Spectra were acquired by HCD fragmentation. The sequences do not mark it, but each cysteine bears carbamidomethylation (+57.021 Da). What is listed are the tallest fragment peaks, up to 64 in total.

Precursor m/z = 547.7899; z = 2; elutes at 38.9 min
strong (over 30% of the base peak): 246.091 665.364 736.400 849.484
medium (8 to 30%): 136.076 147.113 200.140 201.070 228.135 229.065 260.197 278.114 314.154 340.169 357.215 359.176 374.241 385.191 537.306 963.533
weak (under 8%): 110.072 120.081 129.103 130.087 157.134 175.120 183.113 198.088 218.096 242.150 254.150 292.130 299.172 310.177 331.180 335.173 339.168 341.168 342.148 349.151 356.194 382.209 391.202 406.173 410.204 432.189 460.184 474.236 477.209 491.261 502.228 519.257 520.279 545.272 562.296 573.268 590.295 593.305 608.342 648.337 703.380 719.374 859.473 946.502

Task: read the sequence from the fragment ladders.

For the precursor at m/z 547.7899 in charge state 2+, the neutral mass is 1093.565 Da.

y series, read from the C-terminus, starting from water plus a proton (19.018):
y1 147.113: +128.095 = K
y2 260.197: +113.084 = L/I
y3 374.241: +114.044 = N
y4 537.306: +163.065 = Y
y5 608.342: +71.036 = A
y6 665.364: +57.022 = G
y7 736.400: +71.036 = A
y8 849.484: +113.084 = L/I
y9 963.533: +114.049 = N
Last y -> MH+ (whole peptide): 131.04 = M

Reading from the N-terminal end, the b series starts at a proton (1.007):
b2 246.091: +245.084 = maybe M + N; order not shown
b3 359.176: +113.085 = L/I

Matched peptide: MNLAGAYNLK. Calculated mass: 1093.559 Da. Telling L from I takes more than these masses.

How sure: 99%
Peak identities:
b2 246.091
y6 665.364
y7 736.400
y8 849.484
b3 359.176
b2-NH3 229.065
y3 374.241
internal-NL-CO 200.140
y4 537.306
imm Y 136.076
y9 963.533
internal-YN 278.114
internal-NL 228.135
y1 147.113
y3-NH3 357.215
y2 260.197
y1-H2O 129.103
y5 608.342
a2 218.096
internal-GAYN 406.173
y1-NH3 130.087
y4-NH3 520.279
b3-NH3 342.148
y7-NH3 719.374
y9-NH3 946.502
b3-H2O 341.168
internal-NLA 299.172
y6-NH3 648.337
internal-NLAG 356.194
internal-AYN 349.151
internal-GAY 292.130
internal-LAG 242.150
a3 331.180